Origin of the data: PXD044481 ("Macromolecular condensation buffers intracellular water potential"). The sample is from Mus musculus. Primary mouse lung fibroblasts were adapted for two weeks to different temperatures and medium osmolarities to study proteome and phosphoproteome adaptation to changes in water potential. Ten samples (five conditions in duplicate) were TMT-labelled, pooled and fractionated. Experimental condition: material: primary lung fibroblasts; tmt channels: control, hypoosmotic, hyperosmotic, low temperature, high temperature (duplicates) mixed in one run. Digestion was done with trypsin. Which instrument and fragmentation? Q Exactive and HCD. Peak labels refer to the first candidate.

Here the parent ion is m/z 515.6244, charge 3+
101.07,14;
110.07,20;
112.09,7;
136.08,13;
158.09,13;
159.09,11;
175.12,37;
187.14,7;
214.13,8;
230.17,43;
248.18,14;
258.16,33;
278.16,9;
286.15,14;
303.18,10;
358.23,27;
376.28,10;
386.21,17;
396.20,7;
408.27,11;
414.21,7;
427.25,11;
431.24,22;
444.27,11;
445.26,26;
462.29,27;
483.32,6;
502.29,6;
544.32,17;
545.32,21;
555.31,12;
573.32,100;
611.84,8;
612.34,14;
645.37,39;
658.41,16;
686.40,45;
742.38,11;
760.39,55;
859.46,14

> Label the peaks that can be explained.
175.12 is y1; 303.18 is y2; 431.24 is y3; 544.32 is y4; 645.37 is y5; 760.39 is y6; 859.46 is y7; 358.23 is b1; 445.26 is b2; 573.32 is b3; 686.40 is b4; 158.09 is y1-NH3; 286.15 is y2-NH3; 414.21 is y3-NH3; 742.38 is y6-H2O; 427.25 is b2-H2O; 555.31 is b3-H2O; 545.32 is a3; 658.41 is a4; 101.07 is immonium Q; 112.09 is immonium R-NH3; 230.17 is intact tag

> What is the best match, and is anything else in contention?
[+229.1629]-QSQLVDTLQQR
Conf.: 0.99

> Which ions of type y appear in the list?
y1, y2, y3, y4, y5, y6 and y7.

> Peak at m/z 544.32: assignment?
The signal at m/z 544.32 is annotated y4: the last 4 residues (LQQR), charge 1+.

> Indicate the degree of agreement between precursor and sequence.
Error -0.5 ppm vs. calculated m/z 515.6246.